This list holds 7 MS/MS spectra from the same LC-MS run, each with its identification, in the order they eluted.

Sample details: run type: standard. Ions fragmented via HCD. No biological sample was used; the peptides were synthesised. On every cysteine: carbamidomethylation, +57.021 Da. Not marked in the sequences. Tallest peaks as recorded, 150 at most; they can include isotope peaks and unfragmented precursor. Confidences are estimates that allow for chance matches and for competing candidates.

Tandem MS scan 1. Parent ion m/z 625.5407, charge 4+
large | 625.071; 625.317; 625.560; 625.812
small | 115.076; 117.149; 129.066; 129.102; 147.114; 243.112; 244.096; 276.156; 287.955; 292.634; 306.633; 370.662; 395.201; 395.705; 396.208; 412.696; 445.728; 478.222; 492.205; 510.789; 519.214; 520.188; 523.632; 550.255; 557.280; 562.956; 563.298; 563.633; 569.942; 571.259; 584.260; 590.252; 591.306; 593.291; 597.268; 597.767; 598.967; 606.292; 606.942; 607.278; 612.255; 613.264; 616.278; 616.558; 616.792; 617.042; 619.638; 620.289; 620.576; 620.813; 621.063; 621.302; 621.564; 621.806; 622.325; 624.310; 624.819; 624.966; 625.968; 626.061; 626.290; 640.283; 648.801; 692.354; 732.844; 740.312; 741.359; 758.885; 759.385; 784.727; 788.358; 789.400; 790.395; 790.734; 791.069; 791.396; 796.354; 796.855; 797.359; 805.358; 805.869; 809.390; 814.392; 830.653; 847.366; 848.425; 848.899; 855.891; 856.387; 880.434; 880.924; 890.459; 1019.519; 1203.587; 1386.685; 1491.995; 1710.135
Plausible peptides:
1) CHGTGVQNEGKQPSETPTLSDEK, probability 99%
Monoisotopic mass: 2498.1343 Da
Error: -0.3 ppm
Precursor neutral mass: 2498.134 Da
Ion assignments: y1-H2O 129.102; y1 147.114; y2 276.156; b6++ 306.633; b7++ 370.662; y7++ 395.201; y7++ 13C 395.705; y7++ 13C2 396.208; y8++ 445.728; y4 478.222; b9++ 492.205; a6 584.260; y5 591.306; y11-H2O++ 593.291; b6 612.255; b6 13C 613.264; b12-NH3++ 640.283; b12++ 648.801; y6 692.354; b7 740.312; y14++ 758.885; y14++ 13C 759.385; y7 789.400; b15-H2O++ 796.354; b15-NH3++ 796.855; b15-NH3++ 13C 797.359; b15++ 805.358; y15-H2O++ 814.392; b16-NH3++ 847.366; b16++ 855.891; y16++ 880.434; y8 890.459; y11 1203.587

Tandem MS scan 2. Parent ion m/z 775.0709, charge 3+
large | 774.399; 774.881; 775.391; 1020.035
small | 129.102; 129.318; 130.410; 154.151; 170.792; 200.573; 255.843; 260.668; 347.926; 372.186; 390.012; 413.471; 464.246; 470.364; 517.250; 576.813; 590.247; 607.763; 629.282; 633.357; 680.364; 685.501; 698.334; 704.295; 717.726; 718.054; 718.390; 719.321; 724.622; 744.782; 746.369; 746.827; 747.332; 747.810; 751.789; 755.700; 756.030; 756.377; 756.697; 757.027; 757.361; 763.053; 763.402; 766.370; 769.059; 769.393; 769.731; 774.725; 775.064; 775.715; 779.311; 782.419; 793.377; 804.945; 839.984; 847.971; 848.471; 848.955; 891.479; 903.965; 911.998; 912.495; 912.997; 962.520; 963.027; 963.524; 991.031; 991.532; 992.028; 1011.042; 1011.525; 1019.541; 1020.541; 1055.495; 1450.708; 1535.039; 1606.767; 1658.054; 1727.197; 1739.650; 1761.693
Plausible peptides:
1) GDIGGTQSTQILANGKPLSSNHK, probability 90%
Monoisotopic mass: 2322.1928 Da
Error: -0.8 ppm
Precursor neutral mass: 2322.191 Da
Ion assignments: y1-H2O 129.102; y11++ 576.813; b7 629.282; y12++ 633.357; y21+++ 717.726; y21+++ 13C 718.054; y21+++ 13C2 718.390; precursor-NH3+++ 769.393; precursor-NH3+++ 13C 769.731; y7 782.419; y16++ 847.971; y16++ 13C 848.471; y17++ 911.998; y17++ 13C 912.495; y17++ 13C2 912.997; y18++ 962.520; y19++ 991.031; y19++ 13C 991.532; y19++ 13C2 992.028; y20-NH3++ 1011.042; b21-H2O++ 1011.525; y20++ 1019.541; y20++ 13C 1020.035; y20++ 13C2 1020.541

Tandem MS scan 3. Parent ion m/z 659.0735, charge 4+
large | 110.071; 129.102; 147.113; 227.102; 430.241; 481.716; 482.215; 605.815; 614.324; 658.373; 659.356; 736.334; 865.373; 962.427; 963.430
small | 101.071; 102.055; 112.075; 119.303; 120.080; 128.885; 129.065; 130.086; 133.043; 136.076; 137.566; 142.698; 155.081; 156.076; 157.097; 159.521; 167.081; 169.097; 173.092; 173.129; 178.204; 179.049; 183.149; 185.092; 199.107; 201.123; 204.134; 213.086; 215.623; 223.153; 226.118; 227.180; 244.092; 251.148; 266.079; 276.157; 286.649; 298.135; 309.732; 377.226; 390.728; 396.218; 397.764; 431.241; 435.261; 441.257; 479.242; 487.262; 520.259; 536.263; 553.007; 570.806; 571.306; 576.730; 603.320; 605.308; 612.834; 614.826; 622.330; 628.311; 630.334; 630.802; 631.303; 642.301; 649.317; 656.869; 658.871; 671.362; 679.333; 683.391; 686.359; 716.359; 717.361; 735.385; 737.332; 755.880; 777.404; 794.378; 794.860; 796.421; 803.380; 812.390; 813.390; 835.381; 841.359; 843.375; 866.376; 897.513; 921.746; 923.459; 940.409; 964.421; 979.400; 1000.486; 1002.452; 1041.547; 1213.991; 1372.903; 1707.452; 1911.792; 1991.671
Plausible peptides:
1) SRDKPTLVQDSLETTPESNCVEK, probability 90%
Monoisotopic mass: 2632.2650 Da
Error: -0.0 ppm
Precursor neutral mass: 2632.265 Da
Ion assignments: imm Q 101.071; imm E 102.055; y1-H2O 129.102; y1-NH3 130.086; imm C(cam) 133.043; y1 147.113; y2 276.157; b7-H2O++ 390.728; y8++ 481.716; y8++ 13C 482.215; b4 487.262; b10++ 570.806; b10++ 13C 571.306; b11-H2O++ 605.308; b11-NH3++ 605.815; b11++ 614.324; b11++ 13C 614.826; b13++ 735.385; y6 736.334; y6 13C 737.332; b14-NH3++ 777.404; y7 865.373; y7 13C 866.376; b8 897.513; y8 962.427; y8 13C 963.430

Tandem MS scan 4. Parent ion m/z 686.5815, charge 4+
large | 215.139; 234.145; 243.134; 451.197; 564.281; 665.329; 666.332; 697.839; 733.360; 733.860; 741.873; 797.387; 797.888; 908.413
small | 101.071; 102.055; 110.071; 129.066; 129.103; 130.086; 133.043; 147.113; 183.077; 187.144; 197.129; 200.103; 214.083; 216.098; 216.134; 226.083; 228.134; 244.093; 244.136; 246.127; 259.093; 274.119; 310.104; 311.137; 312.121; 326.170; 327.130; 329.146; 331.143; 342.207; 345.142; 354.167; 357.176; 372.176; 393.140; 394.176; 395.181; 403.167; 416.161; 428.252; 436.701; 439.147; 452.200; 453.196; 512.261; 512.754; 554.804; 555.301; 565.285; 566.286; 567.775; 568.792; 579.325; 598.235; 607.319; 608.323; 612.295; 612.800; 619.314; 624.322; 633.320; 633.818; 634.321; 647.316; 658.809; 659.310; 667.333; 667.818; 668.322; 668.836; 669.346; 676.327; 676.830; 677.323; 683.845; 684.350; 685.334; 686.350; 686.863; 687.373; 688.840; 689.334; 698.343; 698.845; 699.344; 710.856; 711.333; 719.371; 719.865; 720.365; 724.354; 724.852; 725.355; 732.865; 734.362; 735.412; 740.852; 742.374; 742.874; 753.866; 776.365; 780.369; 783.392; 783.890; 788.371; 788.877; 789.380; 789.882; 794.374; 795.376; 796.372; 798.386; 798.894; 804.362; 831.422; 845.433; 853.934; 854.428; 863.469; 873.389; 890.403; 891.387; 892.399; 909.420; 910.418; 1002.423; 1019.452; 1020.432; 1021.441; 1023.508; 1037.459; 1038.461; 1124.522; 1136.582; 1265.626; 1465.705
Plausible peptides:
1) IEVQHKQCLEEAQLENETIGCSK, probability 99%
Monoisotopic mass: 2742.2953 Da
Error: +0.6 ppm
Precursor neutral mass: 2742.297 Da
Ion assignments: imm Q 101.071; imm E 102.055; imm H 110.071; y1-H2O 129.103; y1-NH3 130.086; imm C(cam) 133.043; y1 147.113; internal AQ 200.103; a2 215.139; internal EN-CO 216.098; y2-H2O 216.134; internal EN-H2O 226.083; internal VQ 228.134; y2 234.145; b2 243.134; internal EN 244.093; b2 13C 244.136; internal CL-CO 246.127; internal EE 259.093; internal CL 274.119; internal EAQ-H2O 311.137; internal NET-H2O 327.130; internal EAQ 329.146; internal IGC 331.143; b3 342.207; internal NET 345.142; internal LEE-H2O 354.167; internal EVQ 357.176; internal LEE 372.176; y3 394.176; y3 13C 395.181; internal CLE 403.167; y4 451.197; y4 13C 452.200; b8++ 512.261; y5 564.281; y5 13C 565.285; y5 13C2 566.286; b9++ 568.792; a5 579.325; b5 607.319; b5 13C 608.323; b10-H2O++ 624.322; b10++ 633.320; b10++ 13C 633.818; b10++ 13C2 634.321; y6-H2O 647.316; y6 665.329; y6 13C 666.332; y6 13C2 667.333; b11-H2O++ 688.840; b11++ 697.839; b11++ 13C 698.343; b11++ 13C2 698.845; b11++ 13C3 699.344; b12-H2O++ 724.354; b12-NH3++ 724.852; b12-NH3++ 13C 725.355; b12++ 733.360; b12++ 13C 733.860; b12++ 13C2 734.362; b6 735.412; y7-H2O 776.365; b13-H2O++ 788.371; b13-NH3++ 788.877; b13-NH3++ 13C 789.380; b13-NH3++ 13C2 789.882; y7 794.374; y7 13C 795.376; b13++ 797.387; b13++ 13C 797.888; b13++ 13C2 798.386; b13++ 13C3 798.894; y14++ 804.362; b14++ 853.934; b14++ 13C 854.428; b7 863.469; y8-H2O 890.403; y8-NH3 891.387; y8 908.413; y8 13C 909.420; y8 13C2 910.418; y9-H2O 1019.452; y9-NH3 1020.432; y9-NH3 13C 1021.441; b8 1023.508; y9 1037.459; y9 13C 1038.461; b9 1136.582; b10 1265.626; b12 1465.705

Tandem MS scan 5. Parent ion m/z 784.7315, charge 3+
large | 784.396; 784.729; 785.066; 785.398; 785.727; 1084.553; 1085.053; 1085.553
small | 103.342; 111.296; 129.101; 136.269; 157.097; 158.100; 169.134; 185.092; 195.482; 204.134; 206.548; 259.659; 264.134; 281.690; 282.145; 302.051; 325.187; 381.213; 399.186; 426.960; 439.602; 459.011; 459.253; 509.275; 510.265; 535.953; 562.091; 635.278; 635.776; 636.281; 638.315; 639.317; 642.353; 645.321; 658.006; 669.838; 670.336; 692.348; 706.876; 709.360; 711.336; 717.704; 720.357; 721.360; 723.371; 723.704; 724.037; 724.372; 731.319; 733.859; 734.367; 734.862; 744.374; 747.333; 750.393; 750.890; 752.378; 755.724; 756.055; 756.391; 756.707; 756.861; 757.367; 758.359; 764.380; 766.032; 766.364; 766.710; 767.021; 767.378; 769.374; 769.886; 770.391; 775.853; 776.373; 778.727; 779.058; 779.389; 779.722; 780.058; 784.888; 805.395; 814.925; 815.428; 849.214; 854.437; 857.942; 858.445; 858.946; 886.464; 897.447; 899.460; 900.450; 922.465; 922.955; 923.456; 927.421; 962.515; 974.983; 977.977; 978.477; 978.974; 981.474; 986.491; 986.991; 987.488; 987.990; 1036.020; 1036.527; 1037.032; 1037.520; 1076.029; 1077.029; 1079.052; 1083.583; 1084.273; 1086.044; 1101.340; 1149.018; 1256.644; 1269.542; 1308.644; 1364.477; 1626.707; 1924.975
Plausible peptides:
1) SPPVQESQSERLQAAVADSAGPK, probability 99%
Monoisotopic mass: 2351.1717 Da
Error: +0.4 ppm
Precursor neutral mass: 2351.173 Da
Ion assignments: y1-H2O 129.101; a2 157.097; a2 13C 158.100; b2 185.092; b3-H2O 264.134; b3 282.145; internal PVQ 325.187; b4 381.213; y5 459.253; b5 509.275; b6 638.315; b6 13C 639.317; y13++ 642.353; y7 645.321; b12++ 669.838; b12++ 13C 670.336; y14++ 706.876; y21+++ 723.371; y21+++ 13C 723.704; y21+++ 13C2 724.037; y21+++ 13C3 724.372; b13++ 733.859; b13++ 13C 734.367; b13++ 13C2 734.862; y15++ 750.393; y15++ 13C 750.890; y22+++ 755.724; y22+++ 13C 756.055; y22+++ 13C2 756.391; b14++ 769.374; precursor-H2O+++ 778.727; precursor-NH3+++ 779.058; precursor-NH3+++ 13C 779.389; precursor-NH3+++ 13C2 779.722; precursor-NH3+++ 13C3 780.058; precursor+++ 784.729; precursor+++ 13C 785.066; precursor+++ 13C2 785.398; precursor+++ 13C3 785.727; y9 815.428; b16++ 854.437; y17++ 857.942; y17++ 13C 858.445; y17++ 13C2 858.946; y10 886.464; y18++ 922.465; y19-NH3++ 977.977; y19-NH3++ 13C 978.477; y19-NH3++ 13C2 978.974; y19++ 986.491; y19++ 13C 986.991; y19++ 13C2 987.488; y19++ 13C3 987.990; y20++ 1036.020; y20++ 13C 1036.527; y20++ 13C2 1037.032; y21-NH3++ 1076.029; y21++ 1084.553; y21++ 13C 1085.053; y21++ 13C2 1085.553

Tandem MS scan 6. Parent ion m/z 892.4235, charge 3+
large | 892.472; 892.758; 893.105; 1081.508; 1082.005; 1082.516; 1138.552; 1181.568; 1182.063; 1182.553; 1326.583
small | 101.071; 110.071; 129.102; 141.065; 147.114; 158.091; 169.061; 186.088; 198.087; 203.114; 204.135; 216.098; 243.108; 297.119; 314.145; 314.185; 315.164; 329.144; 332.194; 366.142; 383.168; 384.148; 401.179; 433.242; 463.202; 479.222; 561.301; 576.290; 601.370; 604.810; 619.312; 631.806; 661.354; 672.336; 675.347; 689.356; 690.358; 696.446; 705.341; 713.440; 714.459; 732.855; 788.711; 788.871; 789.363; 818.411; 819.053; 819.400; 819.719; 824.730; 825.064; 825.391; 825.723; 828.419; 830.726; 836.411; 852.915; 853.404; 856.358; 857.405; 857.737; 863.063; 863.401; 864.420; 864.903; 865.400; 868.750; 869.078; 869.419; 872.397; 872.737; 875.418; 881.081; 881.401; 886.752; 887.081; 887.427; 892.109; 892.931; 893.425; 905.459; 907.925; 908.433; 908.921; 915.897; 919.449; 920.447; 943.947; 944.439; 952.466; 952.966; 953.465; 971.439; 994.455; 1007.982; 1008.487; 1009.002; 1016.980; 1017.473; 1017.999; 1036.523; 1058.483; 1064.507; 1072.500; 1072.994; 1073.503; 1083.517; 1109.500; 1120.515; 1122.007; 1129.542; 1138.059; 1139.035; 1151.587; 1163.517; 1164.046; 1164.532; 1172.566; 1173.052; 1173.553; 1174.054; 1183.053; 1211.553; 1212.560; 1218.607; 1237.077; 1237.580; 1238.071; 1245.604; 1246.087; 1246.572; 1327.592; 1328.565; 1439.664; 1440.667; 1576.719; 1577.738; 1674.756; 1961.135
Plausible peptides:
1) ANQSLEEAQKHIDEYTEQQTQGK, probability 99%
Monoisotopic mass: 2674.2471 Da
Error: +0.6 ppm
Precursor neutral mass: 2674.249 Da
Ion assignments: imm Q 101.071; imm H 110.071; y1-H2O 129.102; y1 147.114; a2 158.091; b2-NH3 169.061; b2 186.088; internal QS-H2O 198.087; y2 204.135; internal QS 216.098; internal NQ 243.108; b3-NH3 297.119; b3 314.145; y3-H2O 314.185; y3-NH3 315.164; internal EAQ 329.144; y3 332.194; b4-H2O 383.168; b4-NH3 384.148; b4 401.179; y4 433.242; y5 561.301; y6-NH3 672.336; b12++ 675.347; y6 689.356; y6 13C 690.358; b13++ 732.855; y13++ 788.871; y7 818.411; y21+++ 830.726; y14++ 852.915; y22+++ 868.750; y22+++ 13C 869.078; y22+++ 13C2 869.419; precursor-NH3+++ 886.752; precursor-NH3+++ 13C 887.081; y15-H2O++ 907.925; y15-NH3++ 908.433; y8 919.449; y8 13C 920.447; y16-NH3++ 943.947; y16++ 952.466; y16++ 13C 952.966; y16++ 13C2 953.465; b9 971.439; y17-H2O++ 1007.982; y17-H2O++ 13C 1008.487; y17++ 1016.980; y17++ 13C 1017.473; y9-H2O 1064.507; y18-H2O++ 1072.500; y18-NH3++ 1072.994; y18-NH3++ 13C 1073.503; y18++ 1081.508; y18++ 13C 1082.005; y18++ 13C2 1082.516; b19++ 1122.007; y19-NH3++ 1129.542; y19++ 1138.059; y19++ 13C 1138.552; b20-H2O++ 1163.517; b20-NH3++ 1164.046; y20-H2O++ 1172.566; y20-NH3++ 1173.052; y20-NH3++ 13C 1173.553; y20-NH3++ 13C2 1174.054; y20++ 1181.568; y20++ 13C 1182.063; y10 1211.553; y10 13C 1212.560; b11-H2O 1218.607; y21-NH3++ 1237.077; y21-NH3++ 13C 1237.580; y21++ 1245.604; y11 1326.583; y11 13C 1327.592; y12 1439.664; y12 13C 1440.667; y13 1576.719

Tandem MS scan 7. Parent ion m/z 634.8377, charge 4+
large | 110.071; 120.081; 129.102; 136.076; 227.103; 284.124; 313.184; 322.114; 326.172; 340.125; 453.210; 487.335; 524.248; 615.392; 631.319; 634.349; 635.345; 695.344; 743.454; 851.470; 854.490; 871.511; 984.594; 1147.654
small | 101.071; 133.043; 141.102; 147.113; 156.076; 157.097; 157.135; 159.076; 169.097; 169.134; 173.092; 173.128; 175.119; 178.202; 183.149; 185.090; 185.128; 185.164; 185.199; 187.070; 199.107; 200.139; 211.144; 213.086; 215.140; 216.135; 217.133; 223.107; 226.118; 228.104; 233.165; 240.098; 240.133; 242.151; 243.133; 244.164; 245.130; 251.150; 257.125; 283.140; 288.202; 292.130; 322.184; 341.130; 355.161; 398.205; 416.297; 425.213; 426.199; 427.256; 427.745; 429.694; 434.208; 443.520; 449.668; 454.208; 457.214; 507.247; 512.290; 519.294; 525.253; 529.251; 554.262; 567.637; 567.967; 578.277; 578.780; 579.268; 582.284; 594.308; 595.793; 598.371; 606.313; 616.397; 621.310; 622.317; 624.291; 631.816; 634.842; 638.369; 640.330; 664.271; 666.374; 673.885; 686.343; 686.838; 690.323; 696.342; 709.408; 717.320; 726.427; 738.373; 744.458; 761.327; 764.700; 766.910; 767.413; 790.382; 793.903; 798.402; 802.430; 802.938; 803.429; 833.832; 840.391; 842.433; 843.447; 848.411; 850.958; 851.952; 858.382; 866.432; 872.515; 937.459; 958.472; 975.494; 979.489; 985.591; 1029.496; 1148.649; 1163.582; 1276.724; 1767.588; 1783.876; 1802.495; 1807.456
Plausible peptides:
1) SDHLAPSKPADAAQYLQQQAKLR, probability 99%
Monoisotopic mass: 2535.3194 Da
Error: +0.9 ppm
Precursor neutral mass: 2535.322 Da
Ion assignments: imm Q 101.071; imm H 110.071; imm Y 136.076; internal AP-CO 141.102; internal PS-CO 157.097; internal LA-CO 157.135; internal AD-CO 159.076; internal AP 169.097; y1 175.119; internal PS 185.090; internal LA 185.128; internal AD 187.070; y3-NH3++ 200.139; internal SK 216.135; internal LQ 242.151; internal HL 251.150; internal QQ 257.125; internal PAD 284.124; y2 288.202; internal QY 292.130; internal PSK 313.184; b3-H2O 322.114; b3 340.125; b3 13C 341.130; internal PADA 355.161; y3 416.297; a4 425.213; internal PADAA 426.199; y7-NH3++ 427.745; b4 453.210; y4 487.335; b5 524.248; b5 13C 525.253; y15+++ 567.637; y15+++ 13C 567.967; b12++ 595.793; y5-NH3 598.371; y5 615.392; y5 13C 616.397; b6 621.310; b6 13C 622.317; b13++ 631.319; b13++ 13C 631.816; precursor++++ 634.842; y10++ 638.369; y11++ 673.885; b14-H2O++ 686.343; b14-NH3++ 686.838; b7-H2O 690.323; b14++ 695.344; y12++ 709.408; y6-NH3 726.427; y6 743.454; y6 13C 744.458; y13++ 766.910; y13++ 13C 767.413; y14++ 802.430; y14++ 13C 802.938; y15-NH3++ 842.433; y15++ 850.958; y7-NH3 854.490; y7 871.511; y7 13C 872.515; y8 984.594; y8 13C 985.591; y9 1147.654; y9 13C 1148.649